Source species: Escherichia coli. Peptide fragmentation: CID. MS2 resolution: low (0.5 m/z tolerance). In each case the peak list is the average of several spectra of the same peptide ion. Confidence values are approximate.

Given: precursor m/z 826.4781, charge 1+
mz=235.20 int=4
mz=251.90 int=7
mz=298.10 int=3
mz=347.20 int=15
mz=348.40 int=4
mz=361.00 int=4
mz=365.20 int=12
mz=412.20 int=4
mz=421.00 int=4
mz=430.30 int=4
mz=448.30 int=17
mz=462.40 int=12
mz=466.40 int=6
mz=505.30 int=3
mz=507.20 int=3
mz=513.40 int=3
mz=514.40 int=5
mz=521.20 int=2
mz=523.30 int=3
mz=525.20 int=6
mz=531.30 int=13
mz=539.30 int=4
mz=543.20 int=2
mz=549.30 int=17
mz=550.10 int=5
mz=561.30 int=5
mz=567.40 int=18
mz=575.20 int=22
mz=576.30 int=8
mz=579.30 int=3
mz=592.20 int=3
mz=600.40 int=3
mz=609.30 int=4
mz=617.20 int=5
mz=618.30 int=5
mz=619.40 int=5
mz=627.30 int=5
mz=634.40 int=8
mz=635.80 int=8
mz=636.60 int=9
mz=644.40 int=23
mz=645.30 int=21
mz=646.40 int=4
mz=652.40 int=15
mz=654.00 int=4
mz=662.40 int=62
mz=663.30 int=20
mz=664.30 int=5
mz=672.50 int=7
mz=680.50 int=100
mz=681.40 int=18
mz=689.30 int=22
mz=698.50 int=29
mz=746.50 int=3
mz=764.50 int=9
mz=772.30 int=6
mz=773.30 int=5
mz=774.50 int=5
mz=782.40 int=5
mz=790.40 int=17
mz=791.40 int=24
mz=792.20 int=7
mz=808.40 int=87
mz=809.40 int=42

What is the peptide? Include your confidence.
HNLTTLK
Chance of being right: 99%

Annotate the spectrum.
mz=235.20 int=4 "none"
mz=251.90 int=7 "none"
mz=298.10 int=3 "none"
mz=347.20 int=15 "none"
mz=348.40 int=4 "none"
mz=361.00 int=4 "none"
mz=365.20 int=12 "b3"
mz=412.20 int=4 "none"
mz=421.00 int=4 "none"
mz=430.30 int=4 "none"
mz=448.30 int=17 "b4-18"
mz=462.40 int=12 "y4"
mz=466.40 int=6 "none"
mz=505.30 int=3 "none"
mz=507.20 int=3 "none"
mz=513.40 int=3 "none"
mz=514.40 int=5 "none"
mz=521.20 int=2 "none"
mz=523.30 int=3 "none"
mz=525.20 int=6 "none"
mz=531.30 int=13 "none"
mz=539.30 int=4 "none"
mz=543.20 int=2 "none"
mz=549.30 int=17 "b5-18"
mz=550.10 int=5 "none"
mz=561.30 int=5 "none"
mz=567.40 int=18 "b5"
mz=575.20 int=22 "none"
mz=576.30 int=8 "none"
mz=579.30 int=3 "none"
mz=592.20 int=3 "none"
mz=600.40 int=3 "none"
mz=609.30 int=4 "none"
mz=617.20 int=5 "none"
mz=618.30 int=5 "none"
mz=619.40 int=5 "none"
mz=627.30 int=5 "none"
mz=634.40 int=8 "none"
mz=635.80 int=8 "none"
mz=636.60 int=9 "none"
mz=644.40 int=23 "none"
mz=645.30 int=21 "none"
mz=646.40 int=4 "none"
mz=652.40 int=15 "a6"
mz=654.00 int=4 "none"
mz=662.40 int=62 "b6-18"
mz=663.30 int=20 "b6-18 13C"
mz=664.30 int=5 "none"
mz=672.50 int=7 "none"
mz=680.50 int=100 "b6"
mz=681.40 int=18 "b6 13C"
mz=689.30 int=22 "y6"
mz=698.50 int=29 "none"
mz=746.50 int=3 "none"
mz=764.50 int=9 "none"
mz=772.30 int=6 "none"
mz=773.30 int=5 "none"
mz=774.50 int=5 "none"
mz=782.40 int=5 "none"
mz=790.40 int=17 "none"
mz=791.40 int=24 "none"
mz=792.20 int=7 "none"
mz=808.40 int=87 "p-18"
mz=809.40 int=42 "none"

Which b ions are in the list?
b3, b5 and b6.

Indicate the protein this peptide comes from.
Iron-sulfur cluster carrier protein (mrp, P0AF08), residues 31 to 37.